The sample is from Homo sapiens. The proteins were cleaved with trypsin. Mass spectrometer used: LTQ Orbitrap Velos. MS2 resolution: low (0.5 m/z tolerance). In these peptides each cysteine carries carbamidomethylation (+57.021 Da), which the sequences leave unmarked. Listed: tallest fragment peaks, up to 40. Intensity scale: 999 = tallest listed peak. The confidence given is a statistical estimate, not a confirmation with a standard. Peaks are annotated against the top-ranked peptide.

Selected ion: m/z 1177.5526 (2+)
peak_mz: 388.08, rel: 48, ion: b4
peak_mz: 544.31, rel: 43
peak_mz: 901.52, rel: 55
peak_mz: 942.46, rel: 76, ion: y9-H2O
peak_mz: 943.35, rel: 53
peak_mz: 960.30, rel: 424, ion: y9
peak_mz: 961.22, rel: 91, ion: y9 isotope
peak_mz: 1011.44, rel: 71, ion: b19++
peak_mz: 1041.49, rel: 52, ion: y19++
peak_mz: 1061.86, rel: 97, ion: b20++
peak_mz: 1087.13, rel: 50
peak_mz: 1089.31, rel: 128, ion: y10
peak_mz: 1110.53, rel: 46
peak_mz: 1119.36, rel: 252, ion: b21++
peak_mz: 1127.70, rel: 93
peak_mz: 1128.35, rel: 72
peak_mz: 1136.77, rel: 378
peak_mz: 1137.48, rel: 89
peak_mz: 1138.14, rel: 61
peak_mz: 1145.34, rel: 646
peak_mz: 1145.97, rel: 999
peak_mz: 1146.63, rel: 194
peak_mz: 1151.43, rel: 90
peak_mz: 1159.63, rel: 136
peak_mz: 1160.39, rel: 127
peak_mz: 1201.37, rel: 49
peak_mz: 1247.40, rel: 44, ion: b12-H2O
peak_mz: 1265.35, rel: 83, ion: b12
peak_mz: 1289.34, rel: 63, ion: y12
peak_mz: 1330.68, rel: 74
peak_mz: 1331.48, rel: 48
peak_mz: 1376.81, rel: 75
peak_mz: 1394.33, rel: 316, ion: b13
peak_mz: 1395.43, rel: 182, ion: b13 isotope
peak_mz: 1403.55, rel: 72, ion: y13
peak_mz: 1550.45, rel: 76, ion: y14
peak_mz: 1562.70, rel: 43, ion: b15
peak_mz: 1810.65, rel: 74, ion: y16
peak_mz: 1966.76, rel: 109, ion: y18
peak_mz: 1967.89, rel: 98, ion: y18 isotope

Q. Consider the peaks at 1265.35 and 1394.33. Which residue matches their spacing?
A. Taking the difference yields 128.98, in agreement with glutamate (E), residue mass 129.04.

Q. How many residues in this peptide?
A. It has 22 residues.

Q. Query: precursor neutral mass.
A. 2353.091 Da, i.e. (m/z − 1.00728) × 2.

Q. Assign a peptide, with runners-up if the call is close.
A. SGKDGVMEM(ox)NSIEPAKETTTNV - very likely / SGKDGVM(ox)EMNSIEPAKETTTNV - long shot
These differ only in where the modification sits.

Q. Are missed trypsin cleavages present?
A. Yes; the enzyme missed 2, after K3 and K16.

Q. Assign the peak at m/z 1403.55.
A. The identity of the m/z 1403.55 peak is y13: the last 13 residues (NSIEPAKETTTNV), charge 1+.

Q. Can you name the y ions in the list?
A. y9, y10, y12, y13, y14, y16, y18 and y19.